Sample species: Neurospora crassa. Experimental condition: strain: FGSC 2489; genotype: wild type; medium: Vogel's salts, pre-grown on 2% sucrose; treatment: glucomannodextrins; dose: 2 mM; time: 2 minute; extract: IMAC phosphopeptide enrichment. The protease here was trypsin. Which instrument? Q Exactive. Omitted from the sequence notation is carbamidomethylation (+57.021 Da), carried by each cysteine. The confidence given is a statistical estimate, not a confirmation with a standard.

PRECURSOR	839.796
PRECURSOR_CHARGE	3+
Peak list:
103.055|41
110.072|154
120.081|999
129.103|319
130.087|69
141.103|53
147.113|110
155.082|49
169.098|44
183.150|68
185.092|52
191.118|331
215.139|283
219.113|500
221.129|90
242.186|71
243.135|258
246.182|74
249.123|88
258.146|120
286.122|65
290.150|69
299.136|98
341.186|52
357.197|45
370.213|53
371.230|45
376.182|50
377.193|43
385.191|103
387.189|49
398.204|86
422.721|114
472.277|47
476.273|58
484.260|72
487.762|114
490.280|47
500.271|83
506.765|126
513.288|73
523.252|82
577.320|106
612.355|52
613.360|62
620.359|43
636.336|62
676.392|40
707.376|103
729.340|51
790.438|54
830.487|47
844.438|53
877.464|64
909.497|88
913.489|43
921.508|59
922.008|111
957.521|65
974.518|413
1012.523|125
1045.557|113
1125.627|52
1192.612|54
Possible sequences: {"IETGVLKPGMVVTFAPSNVTTEVK": 0.99}
Modified residues: none
Molecular formula: C113H189N27O35S
Share of listed intensity explained: 76%
Source protein: Elongation factor 1-alpha (tef-1, Q01372)
Residues: 266-289
Protein's organism: Neurospora crassa
Ion assignments:
147.113	y1
246.182	y2
476.273	y4
577.320	y5
676.392	y6
790.438	y7
877.464	y8
974.518	y9
487.762	y9^2+
1045.557	y10
1192.612	y11
243.135	b2
500.271	b5
613.360	b6
371.230	b7^2+
1125.627	b11
921.508	b18^2+
129.103	y1-H2O
130.087	y1-NH3
215.139	a2
472.277	a5
141.103	internal AP-CO
155.082	internal PG
169.098	internal AP
185.092	internal PS
191.118	internal FA-CO
219.113	internal FA
221.129	internal TF-CO
242.186	internal LK
249.123	internal TF
258.146	internal TGV
286.122	internal PGM
299.136	internal PSN
385.191	internal PGMV
387.189	internal ETGV
398.204	internal PSNV
484.260	internal PGMVV
120.081	F immonium
922.008	b18^2+ isotope